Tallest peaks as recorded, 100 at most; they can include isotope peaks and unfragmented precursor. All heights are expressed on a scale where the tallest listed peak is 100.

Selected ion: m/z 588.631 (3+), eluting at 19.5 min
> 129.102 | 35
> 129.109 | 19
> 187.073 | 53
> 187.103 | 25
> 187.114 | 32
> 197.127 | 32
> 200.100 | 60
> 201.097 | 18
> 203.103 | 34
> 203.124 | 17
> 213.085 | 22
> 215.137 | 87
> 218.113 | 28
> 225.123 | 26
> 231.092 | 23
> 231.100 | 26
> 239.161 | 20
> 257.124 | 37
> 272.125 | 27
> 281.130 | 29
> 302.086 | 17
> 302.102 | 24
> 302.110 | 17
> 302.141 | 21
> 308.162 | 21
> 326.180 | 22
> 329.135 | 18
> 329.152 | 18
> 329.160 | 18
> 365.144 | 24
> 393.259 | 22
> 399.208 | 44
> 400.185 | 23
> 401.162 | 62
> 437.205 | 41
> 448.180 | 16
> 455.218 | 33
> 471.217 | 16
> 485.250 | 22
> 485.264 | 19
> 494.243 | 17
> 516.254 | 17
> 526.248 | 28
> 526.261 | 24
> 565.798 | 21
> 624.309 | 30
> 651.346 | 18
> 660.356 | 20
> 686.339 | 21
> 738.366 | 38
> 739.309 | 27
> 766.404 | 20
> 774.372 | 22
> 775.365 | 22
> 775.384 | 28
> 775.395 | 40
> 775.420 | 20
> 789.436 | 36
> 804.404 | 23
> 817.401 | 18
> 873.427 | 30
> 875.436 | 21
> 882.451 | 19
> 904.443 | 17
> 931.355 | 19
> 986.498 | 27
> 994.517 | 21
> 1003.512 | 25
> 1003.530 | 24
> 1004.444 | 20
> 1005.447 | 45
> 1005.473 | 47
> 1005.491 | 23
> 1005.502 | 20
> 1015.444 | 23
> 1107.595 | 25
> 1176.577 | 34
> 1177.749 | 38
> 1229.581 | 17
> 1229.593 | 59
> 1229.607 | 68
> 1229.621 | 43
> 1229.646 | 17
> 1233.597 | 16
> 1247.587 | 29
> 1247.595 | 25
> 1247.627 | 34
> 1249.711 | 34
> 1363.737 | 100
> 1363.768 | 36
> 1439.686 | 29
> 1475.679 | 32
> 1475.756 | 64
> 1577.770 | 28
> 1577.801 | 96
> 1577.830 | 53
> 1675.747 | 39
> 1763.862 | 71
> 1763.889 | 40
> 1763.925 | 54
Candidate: GEDVNAAILDESGKKFA - high
PTMs: none
Theoretical neutral mass: 1762.8737 Da
Explained intensity: 16%
Backbone bonds with an ion: 7 of 16
Protein match: Protein disulfide-isomerase A4 (PDIA4, P13667)
Location: 471-487
Order not fixed by the main ion series: G1-E2, L9-D10, E11-A17
What each peak is:
b2	187.073
b3	302.102
b4	401.162
y7	766.404
y15(2+)	789.436
precursor(2+)	882.451
y9	994.517
y10	1107.595
y12	1249.711
y13	1363.737
y15	1577.830
precursor	1763.889

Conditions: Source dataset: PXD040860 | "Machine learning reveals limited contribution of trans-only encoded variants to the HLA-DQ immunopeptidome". The sample was sourced from Homo sapiens. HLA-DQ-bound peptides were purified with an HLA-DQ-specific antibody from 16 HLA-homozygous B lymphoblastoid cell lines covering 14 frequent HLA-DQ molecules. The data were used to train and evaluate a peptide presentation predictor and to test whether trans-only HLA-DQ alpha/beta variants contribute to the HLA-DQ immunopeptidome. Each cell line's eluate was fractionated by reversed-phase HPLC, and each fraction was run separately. The sample: run type: fraction series; strain: IHW09063; material: HLA-homozygous B lymphoblastoid cells; medium: RPMI with 15% fetal bovine serum and sodium pyruvate; extract: HLA-DQ-bound peptides (SPVL3 antibody affinity eluate); fraction: RP-HPLC fraction 20. Undigested sample; no protease applied. Instrument used: TripleTOF 5600.